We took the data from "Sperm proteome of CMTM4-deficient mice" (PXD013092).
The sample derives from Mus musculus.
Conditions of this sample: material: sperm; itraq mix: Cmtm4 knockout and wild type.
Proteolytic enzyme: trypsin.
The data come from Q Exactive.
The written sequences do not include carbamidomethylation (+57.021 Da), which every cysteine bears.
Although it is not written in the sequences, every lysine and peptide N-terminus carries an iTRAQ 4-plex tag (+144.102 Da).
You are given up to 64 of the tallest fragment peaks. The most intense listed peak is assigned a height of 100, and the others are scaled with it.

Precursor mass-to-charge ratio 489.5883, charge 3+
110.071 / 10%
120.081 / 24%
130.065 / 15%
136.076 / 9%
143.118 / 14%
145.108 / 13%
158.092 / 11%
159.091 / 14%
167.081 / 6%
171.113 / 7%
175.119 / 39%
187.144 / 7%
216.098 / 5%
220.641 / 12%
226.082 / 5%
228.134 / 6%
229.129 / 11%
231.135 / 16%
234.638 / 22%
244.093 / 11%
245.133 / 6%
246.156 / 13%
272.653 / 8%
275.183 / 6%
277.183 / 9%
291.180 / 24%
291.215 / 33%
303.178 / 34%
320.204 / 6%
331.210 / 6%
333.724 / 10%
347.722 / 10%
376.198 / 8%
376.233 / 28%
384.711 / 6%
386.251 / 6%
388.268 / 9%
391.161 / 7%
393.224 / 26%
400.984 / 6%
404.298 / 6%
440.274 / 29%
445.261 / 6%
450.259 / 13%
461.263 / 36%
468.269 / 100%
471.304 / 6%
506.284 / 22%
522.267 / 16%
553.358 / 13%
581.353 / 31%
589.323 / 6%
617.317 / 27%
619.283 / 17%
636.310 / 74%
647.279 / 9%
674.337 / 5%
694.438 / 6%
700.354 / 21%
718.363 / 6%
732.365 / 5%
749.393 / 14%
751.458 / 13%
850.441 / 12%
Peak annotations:
175.119,y1
246.156,y2
393.224,y3
522.267,y4
636.310,y5
749.393,y6
850.441,y7
303.178,b2
617.317,b4
718.363,b5
158.092,y1-NH3
229.129,y2-NH3
376.198,y3-NH3
619.283,y5-NH3
732.365,y6-NH3
700.354,b5-H2O
275.183,a2
461.263,a3
589.323,a4
216.098,int(NE-CO)
226.082,int(NE-H2O)
228.134,int(LN)
244.093,int(NE)
391.161,int(NEF)
120.081,immonium F
159.091,immonium W
145.108,cleaved tag
Matches:
#1 SAWQTLNEFAR, 99%
Modified residues: only the fixed ones
Molecular formula: C63[13C]3H99N18[15N]O19
Mass error: -0.3 ppm
Intensity explained: 46%
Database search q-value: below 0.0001
Source protein: SEC23-interacting protein (Sec23ip, Q6NZC7)
Residues: 878-888
Taxon: Mus musculus
Stretches of unproven order: S1-A2, W3-Q4